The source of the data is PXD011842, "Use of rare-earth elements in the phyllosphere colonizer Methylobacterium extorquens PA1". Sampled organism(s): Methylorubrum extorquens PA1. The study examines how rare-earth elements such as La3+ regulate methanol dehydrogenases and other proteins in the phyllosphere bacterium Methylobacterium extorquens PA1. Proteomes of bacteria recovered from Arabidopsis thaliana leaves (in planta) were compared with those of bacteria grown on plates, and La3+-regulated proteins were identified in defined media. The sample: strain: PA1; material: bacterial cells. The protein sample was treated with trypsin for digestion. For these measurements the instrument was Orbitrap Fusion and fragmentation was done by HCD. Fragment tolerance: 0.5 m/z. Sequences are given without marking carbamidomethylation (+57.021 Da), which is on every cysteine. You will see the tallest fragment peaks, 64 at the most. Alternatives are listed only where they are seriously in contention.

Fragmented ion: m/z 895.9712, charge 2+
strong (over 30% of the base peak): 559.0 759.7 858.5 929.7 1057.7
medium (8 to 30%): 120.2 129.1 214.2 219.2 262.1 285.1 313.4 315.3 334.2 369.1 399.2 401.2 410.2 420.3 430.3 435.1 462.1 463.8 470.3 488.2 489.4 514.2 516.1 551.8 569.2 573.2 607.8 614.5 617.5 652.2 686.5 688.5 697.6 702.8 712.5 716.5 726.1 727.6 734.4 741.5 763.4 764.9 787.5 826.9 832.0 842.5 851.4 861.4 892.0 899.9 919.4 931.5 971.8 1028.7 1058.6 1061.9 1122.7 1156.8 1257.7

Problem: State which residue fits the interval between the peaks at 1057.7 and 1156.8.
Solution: The match is valine (V): gap 99.1, residue mass 99.1.

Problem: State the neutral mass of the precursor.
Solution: (m/z − 1.00728) × 2 = 1789.928 Da.

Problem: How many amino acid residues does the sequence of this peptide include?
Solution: 17 residues.

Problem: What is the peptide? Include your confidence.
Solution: FADEATVQAVAAEILSR
Confidence in the match: 0.99

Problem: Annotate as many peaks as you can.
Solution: {"y5": 617.5, "y6": 688.5, "y7": 759.7, "y8": 858.5, "y9": 929.7, "y10": 1057.7, "y11": 1156.8, "y12": 1257.7, "b2": 219.2, "b3": 334.2, "b7": 734.4, "y7-H2O": 741.5, "y10 isotope": 1058.6}

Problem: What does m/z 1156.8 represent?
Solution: m/z: 1156.8 | Ion: y11 | Description: the last 11 residues (VQAVAAEILSR), charge 1+

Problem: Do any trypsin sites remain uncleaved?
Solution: No site was missed.

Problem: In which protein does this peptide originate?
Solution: Carbamoyltransferase (KEC54_18150, A0AAX3WCX8), residues 261 to 277.